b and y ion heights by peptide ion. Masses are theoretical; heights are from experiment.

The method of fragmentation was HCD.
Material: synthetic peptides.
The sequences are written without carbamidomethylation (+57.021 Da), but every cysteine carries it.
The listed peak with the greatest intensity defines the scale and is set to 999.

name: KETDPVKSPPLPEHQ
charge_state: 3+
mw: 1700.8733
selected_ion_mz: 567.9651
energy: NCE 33
mass: [147.076,255.619,258.145,284.135,312.161,359.193,360.687,409.214,443.237,452.730,474.219,491.764,510.231,516.777,540.290,571.272,596.832,614.838,623.315,645.359,670.341,672.351,709.880,720.367,722.875,778.409,787.396,798.436,817.420,885.468,904.452,1032.547]
height: [579,18,70,263,35,35,123,999,123,35,526,105,631,70,18,53,53,123,88,18,316,70,70,368,35,88,53,140,421,88,123,35]
ann: ["y1","y4 2+","b2","y2","y5 2+","b3","y6 2+","y7 2+","b8 2+","y8 2+","b4","b9 2+","y4","y9 2+","b10 2+","b5","b11 2+","y11 2+","y5","b12 2+","b6","y12 2+","b13 2+","y6","y13 2+","b14 2+","y14 2+","b7","y7","b8","y8","y9"]

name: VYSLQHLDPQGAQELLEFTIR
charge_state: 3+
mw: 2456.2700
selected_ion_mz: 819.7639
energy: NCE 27
mass: [175.119,263.139,288.203,350.171,389.251,389.727,478.745,527.272,536.319,574.819,591.301,610.338,619.812,655.330,665.362,719.360,728.373,751.404,778.446,783.881,808.918,840.423,841.457,891.530,896.965,933.989,956.484,961.486,998.018,1020.572,1053.536,1054.560,1085.544,1098.076,1148.631,1179.608,1181.595,1219.668,1238.616,1276.690,1309.654,1437.712,1501.801,1566.755,1616.828]
height: [100,170,90,70,200,20,20,20,470,70,100,10,230,240,759,260,70,509,999,519,20,190,170,619,60,50,819,30,10,579,30,50,20,230,340,30,180,60,90,190,210,30,50,30,20]
ann: ["y1","b2","y2","b3","y3","y6 2+","b8 2+","b9 2+","y4","y9 2+","b10 2+","y10 2+","b11 2+","b12 2+","y5","b13 2+","b6","y13 2+","y6","b14 2+","y14 2+","b15 2+","b7","y7","b16 2+","y16 2+","b8","b17 2+","y17 2+","y8","b9","y18 2+","b19 2+","y19 2+","y9","y20 2+","b10","y10","b11","y11","b12","b13","y13","b14","y14"]

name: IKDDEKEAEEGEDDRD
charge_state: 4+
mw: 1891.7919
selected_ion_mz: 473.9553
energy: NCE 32
mass: [134.045,242.186,260.604,290.146,357.213,405.173,465.232,472.240,520.200,529.754,587.259,594.275,601.283,622.786,649.242,706.264,729.378,835.306,929.457]
height: [90,90,50,260,30,609,100,60,999,170,40,20,70,80,160,200,20,20,30]
ann: ["y1","b2","y4 2+","y2","b3","y3","b8 2+","b4","y4","b9 2+","b15 3+","b10 2+","b5","b11 2+","y5","y6","b6","y7","b8"]

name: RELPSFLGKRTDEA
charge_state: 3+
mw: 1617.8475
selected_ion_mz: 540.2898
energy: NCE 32
mass: [248.648,286.151,292.164,388.698,399.235,445.241,518.775,583.320,591.273,592.849,610.817,700.886,719.368,730.388,765.407,776.390,843.472,889.474,1036.542]
height: [32,32,32,161,290,226,64,709,97,32,32,193,97,838,129,999,64,226,32]
ann: ["b4 2+","b2","b5 2+","y7 2+","b3","y8 2+","y9 2+","b5","y5","b10 2+","y11 2+","b12 2+","y6","b6","b13 2+","y7","b7","y8","y9"]

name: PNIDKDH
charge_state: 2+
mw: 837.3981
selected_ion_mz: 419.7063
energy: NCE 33
mass: [156.077,212.103,271.104,325.187,371.180,399.199,440.214,514.226,627.310,741.353]
height: [999,320,220,40,20,150,30,210,150,230]
ann: ["y1","b2","y2","b3","y6 2+","y3","b4","y4","y5","y6"]

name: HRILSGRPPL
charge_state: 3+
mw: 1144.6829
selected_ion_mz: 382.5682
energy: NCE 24
mass: [132.102,147.587,204.129,229.155,260.671,294.167,304.187,313.685,326.207,332.698,407.251,410.749,459.275,482.309,504.819,520.335,539.330,626.362,739.446,852.530]
height: [100,110,170,90,549,130,240,80,210,20,150,230,120,30,490,90,410,999,90,60]
ann: ["y1","b2 2+","b3 2+","y2","b4 2+","b2","b5 2+","y6 2+","y3","b6 2+","b3","b7 2+","b8 2+","y4","y9 2+","b4","y5","y6","y7","y8"]

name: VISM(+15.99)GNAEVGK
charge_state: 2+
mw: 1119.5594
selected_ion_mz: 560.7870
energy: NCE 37
mass: [147.113,204.134,213.160,300.192,303.203,411.195,432.245,454.711,503.282,617.325,674.347,818.371,821.382,908.414,1021.498]
height: [160,689,599,110,639,90,290,110,260,140,999,20,140,729,50]
ann: ["y1","y2","b2","b3","y3","y8 2+","y4","y9 2+","y5","y6","y7","b8","y8","y9","y10"]

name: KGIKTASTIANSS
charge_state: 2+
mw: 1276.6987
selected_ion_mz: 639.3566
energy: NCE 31
mass: [193.082,299.208,307.125,427.303,450.779,486.298,543.319,586.835,599.388,686.420,787.467,900.551,971.588,979.505,1085.631]
height: [369,231,246,154,215,200,507,400,108,123,307,645,999,538,231]
ann: ["y2","b3","y3","b4","b9 2+","b10 2+","b11 2+","b12 2+","b6","b7","b8","b9","b10","y10","b11"]

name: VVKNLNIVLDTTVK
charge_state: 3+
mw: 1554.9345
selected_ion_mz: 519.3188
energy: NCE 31
mass: [147.113,199.144,246.181,334.708,338.697,347.229,388.232,391.250,441.282,448.277,554.366,563.304,668.409,676.388,679.406,728.940,775.456,781.493,880.561,888.540,1002.583,1115.667,1229.710]
height: [40,110,40,120,30,50,10,70,30,170,60,310,390,999,230,80,480,260,30,80,30,10,30]
ann: ["y1","b2","y2","b6 2+","y6 2+","y3","y7 2+","b7 2+","b4","y4","b5","y5","b6","y6","y12 2+","y13 2+","y7","b7","b8","y8","y9","y10","y11"]

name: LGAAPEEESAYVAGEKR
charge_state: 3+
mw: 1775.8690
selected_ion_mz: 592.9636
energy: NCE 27
mass: [171.113,175.119,242.150,280.661,303.214,313.187,560.315,619.804,659.383,684.326,732.852,768.370,803.889,822.447,832.400,893.484,980.516,1109.559,1238.601]
height: [100,10,220,10,30,90,60,40,40,40,999,130,90,40,220,20,30,10,20]
ann: ["b2","y1","b3","y5 2+","y2","b4","y5","y11 2+","y6","y12 2+","y13 2+","y14 2+","y15 2+","y7","y16 2+","y8","y9","y10","y11"]

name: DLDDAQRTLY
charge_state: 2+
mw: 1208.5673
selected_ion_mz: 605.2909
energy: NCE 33
mass: [182.081,229.118,295.165,344.145,407.688,458.212,459.172,530.209,552.314,680.373,751.410,814.369,866.437,915.417,981.464,1028.501]
height: [300,430,50,140,30,20,70,30,210,290,500,140,480,260,999,150]
ann: ["y1","b2","y2","b3","b7 2+","b8 2+","b4","b5","y4","y5","y6","b7","y7","b8","y8","b9"]

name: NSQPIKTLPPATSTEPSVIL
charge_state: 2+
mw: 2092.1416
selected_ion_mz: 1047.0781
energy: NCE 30
mass: [202.082,245.186,330.141,427.194,528.339,540.278,574.327,624.851,668.373,718.891,769.420,783.412,882.504,924.989,979.557,1114.599,1147.647,1211.652,1248.695,1436.774,1565.817]
height: [30,70,290,40,649,110,70,70,90,40,160,80,999,70,110,50,170,380,130,60,410]
ann: ["b2","y2","b3","b4","y5","b5","b11 2+","b12 2+","b6","b14 2+","b7","b15 2+","b8","b18 2+","b9","y11","b11","y12","b12","b14","b15"]

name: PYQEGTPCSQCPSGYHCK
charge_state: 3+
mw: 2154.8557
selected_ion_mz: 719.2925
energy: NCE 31
mass: [147.113,261.123,307.143,389.182,424.690,444.202,504.705,518.225,575.246,607.266,612.250,664.287,676.294,692.266,740.792,751.319,773.346,791.316,819.827,848.372,884.348,933.377,1008.403,1020.409,1136.461,1148.468,1223.493,1383.524,1480.577]
height: [50,200,210,270,190,240,70,160,40,40,20,130,360,30,380,180,120,20,30,999,40,50,290,40,30,40,120,30,90]
ann: ["y1","b2","y2","b3","y7 2+","y3","y8 2+","b4","b5","y4","y10 2+","y5","b6","y11 2+","y12 2+","y6","b7","y13 2+","y14 2+","y7","y15 2+","b8","y8","b9","y9","b10","y10","y11","y12"]